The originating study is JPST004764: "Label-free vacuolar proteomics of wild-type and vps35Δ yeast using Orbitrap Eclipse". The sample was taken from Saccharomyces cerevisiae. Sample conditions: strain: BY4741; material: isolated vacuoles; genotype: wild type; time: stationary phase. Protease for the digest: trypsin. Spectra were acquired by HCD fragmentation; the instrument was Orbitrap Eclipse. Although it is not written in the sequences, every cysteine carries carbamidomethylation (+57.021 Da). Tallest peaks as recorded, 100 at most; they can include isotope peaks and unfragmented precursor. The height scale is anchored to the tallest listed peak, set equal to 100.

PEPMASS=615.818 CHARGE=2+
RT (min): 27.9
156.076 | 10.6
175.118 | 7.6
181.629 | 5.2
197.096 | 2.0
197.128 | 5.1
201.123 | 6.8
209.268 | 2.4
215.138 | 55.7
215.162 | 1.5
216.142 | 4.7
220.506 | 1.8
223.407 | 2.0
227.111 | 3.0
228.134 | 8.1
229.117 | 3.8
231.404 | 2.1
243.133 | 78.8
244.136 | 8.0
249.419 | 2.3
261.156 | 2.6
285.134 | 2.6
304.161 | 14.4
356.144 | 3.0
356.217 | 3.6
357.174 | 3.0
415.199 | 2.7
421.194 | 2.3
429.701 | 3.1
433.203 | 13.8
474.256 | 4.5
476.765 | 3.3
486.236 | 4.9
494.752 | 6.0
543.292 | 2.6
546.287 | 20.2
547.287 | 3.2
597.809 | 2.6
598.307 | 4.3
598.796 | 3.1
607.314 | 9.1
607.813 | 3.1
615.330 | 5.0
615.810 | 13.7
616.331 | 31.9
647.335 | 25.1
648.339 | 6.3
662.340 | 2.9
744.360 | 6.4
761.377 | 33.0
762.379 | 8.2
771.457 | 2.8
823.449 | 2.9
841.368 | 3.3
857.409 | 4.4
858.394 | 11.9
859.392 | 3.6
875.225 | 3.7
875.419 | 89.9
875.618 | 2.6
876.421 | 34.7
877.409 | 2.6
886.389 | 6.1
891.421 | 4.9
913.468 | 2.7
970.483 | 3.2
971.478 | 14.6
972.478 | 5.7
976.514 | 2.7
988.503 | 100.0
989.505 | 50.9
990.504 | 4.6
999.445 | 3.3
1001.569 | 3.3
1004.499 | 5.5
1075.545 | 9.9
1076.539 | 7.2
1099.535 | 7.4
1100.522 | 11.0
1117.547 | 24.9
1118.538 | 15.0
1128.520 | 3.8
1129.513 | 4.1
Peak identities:
* 175.118 = y1
* 304.161 = y2
* 433.203 = y3
* 546.287 = y4
* 647.335 = y5
* 761.377 = y6
* 875.419 = y7
* 988.503 = y8
* 494.752 = y8(2+)
* 1117.547 = y9
* 243.133 = b2
* 356.217 = b3
* 857.409 = y7-18
* 858.394 = y7-17
* 429.701 = y7-17(2+)
* 971.478 = y8-17
* 1099.535 = y9-18
* 1100.522 = y9-17
* 215.138 = a2
* 228.134 = int IN
* 357.174 = int EIN
* 216.142 = a2+i
* 244.136 = b2+i
* 547.287 = y4+i
* 648.339 = y5+i
* 762.379 = y6+i
* 859.392 = y7-17+i
* 876.421 = y7+i
* 972.478 = y8-17+i
* 989.505 = y8+i
* 990.504 = y8+2i
Candidates, best first:
1) IEINNTLEER [99%]
Mods: none; Elemental formula: C51H87N15O20; Calculated mass: 1229.6252 Da; Explained intensity: 73%; Bond coverage: 9 of 9; Source protein: V-type proton ATPase subunit E (VMA4, P22203); Residues: 197-206